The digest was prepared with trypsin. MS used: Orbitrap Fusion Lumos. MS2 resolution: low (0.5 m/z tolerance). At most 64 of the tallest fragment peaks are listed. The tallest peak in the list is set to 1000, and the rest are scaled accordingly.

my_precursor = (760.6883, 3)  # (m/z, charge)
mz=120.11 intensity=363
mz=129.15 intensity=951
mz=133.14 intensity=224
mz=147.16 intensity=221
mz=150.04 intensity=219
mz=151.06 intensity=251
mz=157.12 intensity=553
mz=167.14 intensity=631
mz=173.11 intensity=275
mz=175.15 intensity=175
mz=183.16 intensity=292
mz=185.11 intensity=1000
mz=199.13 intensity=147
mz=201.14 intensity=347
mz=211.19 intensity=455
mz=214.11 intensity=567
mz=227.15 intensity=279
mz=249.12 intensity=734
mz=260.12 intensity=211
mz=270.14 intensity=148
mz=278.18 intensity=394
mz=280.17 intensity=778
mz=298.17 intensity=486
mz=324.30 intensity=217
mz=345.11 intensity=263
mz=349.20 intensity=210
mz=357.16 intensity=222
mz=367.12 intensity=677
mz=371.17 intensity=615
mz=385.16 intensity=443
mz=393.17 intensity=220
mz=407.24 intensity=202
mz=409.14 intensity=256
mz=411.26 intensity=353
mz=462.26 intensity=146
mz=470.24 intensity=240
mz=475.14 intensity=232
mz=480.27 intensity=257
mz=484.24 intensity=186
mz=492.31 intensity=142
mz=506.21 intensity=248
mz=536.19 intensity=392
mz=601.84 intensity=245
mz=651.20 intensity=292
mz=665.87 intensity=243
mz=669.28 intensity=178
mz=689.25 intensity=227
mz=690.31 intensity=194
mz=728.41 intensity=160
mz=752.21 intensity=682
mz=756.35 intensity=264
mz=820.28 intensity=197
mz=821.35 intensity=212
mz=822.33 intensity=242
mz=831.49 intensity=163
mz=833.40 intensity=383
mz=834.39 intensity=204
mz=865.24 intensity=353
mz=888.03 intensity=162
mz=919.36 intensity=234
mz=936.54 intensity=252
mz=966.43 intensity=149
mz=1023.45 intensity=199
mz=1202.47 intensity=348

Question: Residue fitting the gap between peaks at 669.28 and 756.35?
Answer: Observed 87.07, residue mass 87.03, matched to serine (S).

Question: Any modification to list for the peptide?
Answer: Yes, the peptide carries oxidation on M2 and carbamidomethylation on C3.

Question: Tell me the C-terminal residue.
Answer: Arginine, i.e. R.

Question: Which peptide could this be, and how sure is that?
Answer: TM[Oxidation]C[Carbamidomethyl]PLLSMKPGEYSYFSPR, very high

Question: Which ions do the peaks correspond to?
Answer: 120.11 imm(F), 157.12 y1-H2O, 175.15 y1, 249.12 b2, 409.14 b3, 506.21 y4 or b4, 601.84 y10²⁺, 665.87 y11²⁺, 669.28 y5, 756.35 y6, 831.49 y14²⁺, 888.03 b15²⁺ or y15²⁺, 919.36 y7, 936.54 y16²⁺, 1202.47 y10

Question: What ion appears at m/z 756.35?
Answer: The peak at m/z 756.35 is y6: the last 6 residues (SYFSPR), charge 1+.

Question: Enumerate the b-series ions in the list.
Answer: b2 and b3.